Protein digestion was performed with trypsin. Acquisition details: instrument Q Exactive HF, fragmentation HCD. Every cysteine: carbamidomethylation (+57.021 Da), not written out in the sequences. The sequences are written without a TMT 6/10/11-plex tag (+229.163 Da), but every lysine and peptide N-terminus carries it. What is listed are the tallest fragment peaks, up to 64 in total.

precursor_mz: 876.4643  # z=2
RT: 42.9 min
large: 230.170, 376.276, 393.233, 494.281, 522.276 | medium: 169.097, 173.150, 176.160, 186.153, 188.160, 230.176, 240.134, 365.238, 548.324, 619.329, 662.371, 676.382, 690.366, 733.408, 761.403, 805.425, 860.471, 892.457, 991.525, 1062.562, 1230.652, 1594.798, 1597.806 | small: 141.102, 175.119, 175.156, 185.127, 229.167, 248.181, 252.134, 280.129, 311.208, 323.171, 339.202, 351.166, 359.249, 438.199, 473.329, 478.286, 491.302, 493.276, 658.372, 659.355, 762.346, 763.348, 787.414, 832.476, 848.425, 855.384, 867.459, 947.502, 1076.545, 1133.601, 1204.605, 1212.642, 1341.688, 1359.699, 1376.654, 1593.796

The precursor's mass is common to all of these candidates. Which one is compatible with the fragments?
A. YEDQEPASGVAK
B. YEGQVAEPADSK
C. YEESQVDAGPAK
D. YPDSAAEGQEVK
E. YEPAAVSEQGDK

E
The b and y ion matches total 7 for A, 6 for B, 6 for C, 4 for D and 21 for E.

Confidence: 0.99
Interpreted peaks:
ion	m/z
internal PA-CO	141.102
internal PA	169.097
whole tag	230.170
internal PAA	240.134
internal PAAV	339.202
y1-NH3	359.249
a1	365.238
y1	376.276
b1	393.233
y2	491.302
a2	494.281
b2	522.276
y3	548.324
b3	619.329
y4-H2O	658.372
y4-NH3	659.355
a4	662.371
y4	676.382
b4	690.366
a5	733.408
b5	761.403
y5-H2O	787.414
y5	805.425
a6	832.476
b6	860.471
precursor-H2O(2+)	867.459
y6	892.457
b7	947.502
y7	991.525
y8	1062.562
b8	1076.545
y9	1133.601
b9	1204.605
y10-H2O	1212.642
y10	1230.652
y11-H2O	1341.688
y11	1359.699
b11	1376.654